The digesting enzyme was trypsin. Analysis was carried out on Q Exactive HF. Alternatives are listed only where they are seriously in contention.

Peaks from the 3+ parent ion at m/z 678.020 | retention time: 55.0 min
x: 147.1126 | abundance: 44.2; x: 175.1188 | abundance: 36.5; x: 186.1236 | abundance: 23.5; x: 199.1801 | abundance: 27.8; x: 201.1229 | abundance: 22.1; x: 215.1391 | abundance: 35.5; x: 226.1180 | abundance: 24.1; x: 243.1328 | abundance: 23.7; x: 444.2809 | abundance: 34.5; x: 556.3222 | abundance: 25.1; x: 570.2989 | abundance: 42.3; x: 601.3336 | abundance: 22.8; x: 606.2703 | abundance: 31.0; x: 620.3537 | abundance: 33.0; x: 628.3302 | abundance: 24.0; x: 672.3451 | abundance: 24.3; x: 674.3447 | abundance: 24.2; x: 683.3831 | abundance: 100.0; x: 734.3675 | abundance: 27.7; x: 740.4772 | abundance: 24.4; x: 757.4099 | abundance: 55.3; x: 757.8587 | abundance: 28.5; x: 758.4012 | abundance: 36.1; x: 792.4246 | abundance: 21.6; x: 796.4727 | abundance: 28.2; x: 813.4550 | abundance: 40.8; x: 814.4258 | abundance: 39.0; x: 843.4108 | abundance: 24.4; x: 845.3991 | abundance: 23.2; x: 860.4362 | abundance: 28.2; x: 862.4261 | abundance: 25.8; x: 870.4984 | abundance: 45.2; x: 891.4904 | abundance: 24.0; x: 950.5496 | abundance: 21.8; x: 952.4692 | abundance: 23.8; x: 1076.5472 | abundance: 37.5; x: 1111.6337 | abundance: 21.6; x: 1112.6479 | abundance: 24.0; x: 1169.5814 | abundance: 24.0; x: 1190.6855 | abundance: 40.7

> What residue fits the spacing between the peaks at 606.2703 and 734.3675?
The distance between the peaks is 128.0972, which fits the residue mass of lysine (K), 128.0950.

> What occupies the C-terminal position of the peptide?
Lysine (K).

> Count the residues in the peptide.
17 residues.

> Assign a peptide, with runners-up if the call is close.
KDLEDLELTIQKSEQDK
How sure: 99%
Competing matches: n/a

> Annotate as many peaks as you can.
y_1 = 147.1126, y_5 = 606.2703, y_6 = 734.3675, y_7 = 862.4261, y_9 = 1076.5472, y_16 2+ = 952.4692, b_7 = 843.4108, b_13 2+ = 757.4099, y_7-NH3 = 845.3991, b_2-H2O = 226.1180, prec-NH3 3+ = 672.3451

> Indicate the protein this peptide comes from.
Myosin heavy chain, muscle (A0A7M7PYU5), residues 1011 to 1027 (shared; other genes: 29).

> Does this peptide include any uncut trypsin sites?
Missed sites: 2, after K1 and K12.

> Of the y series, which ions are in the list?
y1, y5, y6, y7, y9 and y16.